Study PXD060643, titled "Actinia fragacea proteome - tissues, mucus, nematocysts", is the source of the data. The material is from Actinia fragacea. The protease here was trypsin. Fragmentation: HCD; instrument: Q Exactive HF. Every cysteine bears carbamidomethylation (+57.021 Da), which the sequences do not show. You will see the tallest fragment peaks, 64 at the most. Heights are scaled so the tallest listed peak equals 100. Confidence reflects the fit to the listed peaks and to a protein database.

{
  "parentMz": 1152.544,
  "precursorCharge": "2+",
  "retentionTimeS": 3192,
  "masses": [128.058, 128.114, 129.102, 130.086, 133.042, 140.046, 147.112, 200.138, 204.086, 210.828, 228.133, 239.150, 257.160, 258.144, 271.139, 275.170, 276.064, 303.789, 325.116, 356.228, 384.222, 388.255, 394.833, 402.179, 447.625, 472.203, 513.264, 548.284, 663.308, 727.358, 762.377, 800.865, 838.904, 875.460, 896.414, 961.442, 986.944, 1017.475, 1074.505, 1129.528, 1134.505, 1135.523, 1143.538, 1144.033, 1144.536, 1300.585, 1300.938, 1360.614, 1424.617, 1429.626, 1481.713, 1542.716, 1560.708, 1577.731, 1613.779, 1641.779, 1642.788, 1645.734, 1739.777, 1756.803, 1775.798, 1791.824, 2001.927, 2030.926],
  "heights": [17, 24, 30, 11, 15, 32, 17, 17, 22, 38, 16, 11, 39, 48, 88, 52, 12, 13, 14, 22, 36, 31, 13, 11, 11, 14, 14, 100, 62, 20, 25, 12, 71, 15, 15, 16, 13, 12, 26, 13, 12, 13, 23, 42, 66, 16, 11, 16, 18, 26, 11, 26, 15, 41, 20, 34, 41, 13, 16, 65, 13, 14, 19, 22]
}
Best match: GVNIEDVGACREELVDCLQK
Est. probability: 99%
Molecular formula: C94H158N28O35S2
Bond coverage: 14 of 19
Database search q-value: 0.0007
From protein: Uncharacterized protein LOC116288555 isoform X2 (LOC116288555, A0A6P8HF24)
Protein positions: 84-103
Precursor neutral mass: 2303.073 Da
Residues the ladder does not order: G1-V2, G8-E12
Explained peaks: 147.112 = y1, 275.170 = y2, 388.255 = y3, 548.284 = y4, 663.308 = y5, 762.377 = y6, 875.460 = y7, 1577.731 = y13, 838.904 = y14^2, 1791.824 = y15, 896.414 = y15^2, 1017.475 = y17^2, 1074.505 = y18^2, 271.139 = b3, 384.222 = b4, 513.264 = b5, 727.358 = b7, 1300.585 = b12, 1429.626 = b13, 1542.716 = b14, 1641.779 = b15, 1756.803 = b16, 130.086 = y1-17, 257.160 = y2-18, 258.144 = y2-17, 1560.708 = y13-17, 1739.777 = b16-17, 129.102 = a2, 356.228 = a4, 1613.779 = a15, 1143.538 = p-18^2, 1144.033 = p-17^2, 200.138 = int. NI-28, 228.133 = int. NI, 276.064 = int. DC, 402.179 = int. CLQ, 472.203 = int. NIED, 133.042 = Imm-C(cam), 1144.536 = p-17^2 13C, 1642.788 = b15 13C